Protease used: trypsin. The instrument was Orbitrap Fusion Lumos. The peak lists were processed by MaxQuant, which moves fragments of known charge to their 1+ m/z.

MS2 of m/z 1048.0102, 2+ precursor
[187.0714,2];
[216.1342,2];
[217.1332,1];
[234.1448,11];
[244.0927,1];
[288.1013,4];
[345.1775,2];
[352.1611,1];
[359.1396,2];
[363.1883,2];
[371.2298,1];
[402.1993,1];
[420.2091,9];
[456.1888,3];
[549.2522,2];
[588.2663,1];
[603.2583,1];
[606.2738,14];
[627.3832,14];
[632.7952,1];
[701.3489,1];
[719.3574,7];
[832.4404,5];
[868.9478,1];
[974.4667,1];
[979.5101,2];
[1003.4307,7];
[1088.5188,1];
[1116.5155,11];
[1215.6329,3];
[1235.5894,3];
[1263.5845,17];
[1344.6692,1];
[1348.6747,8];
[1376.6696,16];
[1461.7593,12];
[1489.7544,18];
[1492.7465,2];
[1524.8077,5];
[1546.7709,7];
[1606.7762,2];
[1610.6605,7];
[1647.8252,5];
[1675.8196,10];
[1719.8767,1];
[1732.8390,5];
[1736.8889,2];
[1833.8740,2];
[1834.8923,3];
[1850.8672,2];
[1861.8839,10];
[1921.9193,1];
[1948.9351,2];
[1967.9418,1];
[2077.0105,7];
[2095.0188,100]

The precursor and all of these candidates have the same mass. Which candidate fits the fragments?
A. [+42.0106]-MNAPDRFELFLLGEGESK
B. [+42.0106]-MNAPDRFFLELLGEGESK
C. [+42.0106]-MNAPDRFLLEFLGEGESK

Option A.

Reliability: confident
Peak annotations: 187.07 = GE internal, 216.13 = y2-H2O, 234.14 = y2, 244.09 = GEG internal, 288.10 = b2, 345.18 = y3-H2O, 359.14 = b3, 363.19 = y3, 402.20 = y4-H2O, 420.21 = y4, 456.19 = b4, 549.25 = y5, 588.27 = y6-H2O, 606.27 = y6, 701.35 = y7-H2O, 719.36 = y7, 832.44 = y8, 868.95 = y15++, 979.51 = y9, 1003.43 = b8, 1088.52 = a9, 1116.52 = b9, 1235.59 = a10, 1263.58 = b10, 1348.67 = a11, 1376.67 = b11, 1461.76 = a12, 1489.75 = b12, 1524.81 = y13, 1546.77 = b13, 1647.83 = a14, 1675.82 = b14, 1732.84 = b15, 1736.89 = y15, 1861.88 = b16, 2095.02 = precursor